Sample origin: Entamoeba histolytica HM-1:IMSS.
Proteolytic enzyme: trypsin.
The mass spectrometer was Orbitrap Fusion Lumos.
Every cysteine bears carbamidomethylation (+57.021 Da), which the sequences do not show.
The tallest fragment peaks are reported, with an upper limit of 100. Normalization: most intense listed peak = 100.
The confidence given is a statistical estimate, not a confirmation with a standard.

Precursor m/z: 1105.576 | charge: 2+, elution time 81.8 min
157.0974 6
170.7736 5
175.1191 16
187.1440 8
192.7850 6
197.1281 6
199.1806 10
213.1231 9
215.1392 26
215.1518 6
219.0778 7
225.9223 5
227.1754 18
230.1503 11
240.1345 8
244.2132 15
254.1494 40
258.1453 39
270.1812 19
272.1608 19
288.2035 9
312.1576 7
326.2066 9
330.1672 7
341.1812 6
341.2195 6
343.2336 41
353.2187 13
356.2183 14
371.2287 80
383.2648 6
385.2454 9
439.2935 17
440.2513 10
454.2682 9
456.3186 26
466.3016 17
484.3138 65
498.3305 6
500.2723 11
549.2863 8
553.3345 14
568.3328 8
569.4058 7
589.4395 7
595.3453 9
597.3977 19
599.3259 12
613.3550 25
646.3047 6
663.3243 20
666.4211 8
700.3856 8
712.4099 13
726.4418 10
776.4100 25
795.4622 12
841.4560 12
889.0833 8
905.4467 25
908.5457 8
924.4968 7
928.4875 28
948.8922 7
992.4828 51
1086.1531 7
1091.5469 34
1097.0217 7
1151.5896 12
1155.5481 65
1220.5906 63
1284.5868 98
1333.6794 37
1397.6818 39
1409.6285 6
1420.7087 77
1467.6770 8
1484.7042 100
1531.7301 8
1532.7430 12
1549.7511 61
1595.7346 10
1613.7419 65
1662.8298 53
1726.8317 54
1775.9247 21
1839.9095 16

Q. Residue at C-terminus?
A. R, that is, arginine.

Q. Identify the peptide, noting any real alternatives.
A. ITGVLLESIEYSELNNM(ox)LR [0.99]

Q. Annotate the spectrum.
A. internal GV (157.0974), y1 (175.1191), a2 (187.1440), b2-H2O (197.1281), internal LL-CO (199.1806), b2 (215.1392), internal LL (227.1754), internal TGV-H2O (240.1345), b3-H2O (254.1494), internal TGV (258.1453), internal GVL (270.1812), b3 (272.1608), y2 (288.2035), internal LES-H2O (312.1576), internal LES (330.1672), a4 (343.2336), b4-H2O (353.2187), internal LLE (356.2183), b4 (371.2287), internal GVLL (383.2648), a5 (456.3186), b5-H2O (466.3016), b5 (484.3138), y4 (549.2863), a6 (569.4058), b6 (597.3977), y5-CH4SO (599.3259), y5-NH3 (646.3047), y5 (663.3243), y6-CH4SO (712.4099), b7 (726.4418), y6 (776.4100), b8-H2O (795.4622), y7-CH4SO (841.4560), y7 (905.4467), b9-H2O (908.5457), y8-CH4SO (928.4875), y8 (992.4828), y9-CH4SO (1091.5469), y9 (1155.5481), y10-CH4SO (1220.5906), y10 (1284.5868), y11-CH4SO (1333.6794), y11 (1397.6818), y12-CH4SO (1420.7087), y12-NH3 (1467.6770), y12 (1484.7042), y13-CH4SO (1549.7511), y13-H2O (1595.7346), y13 (1613.7419), y14-CH4SO (1662.8298), y14 (1726.8317), y15-CH4SO (1775.9247), y15 (1839.9095)

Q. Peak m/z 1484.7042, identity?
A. The signal at m/z 1484.7042 corresponds to y12, namely the last 12 residues (SIEYSELNNMLR), charge 1+.

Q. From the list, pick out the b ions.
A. b2, b3, b4, b5, b6 and b7.

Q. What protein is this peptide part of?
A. Polyadenylate-binding protein, putative (EHI_198750, C4LWS1), residues 484 to 502.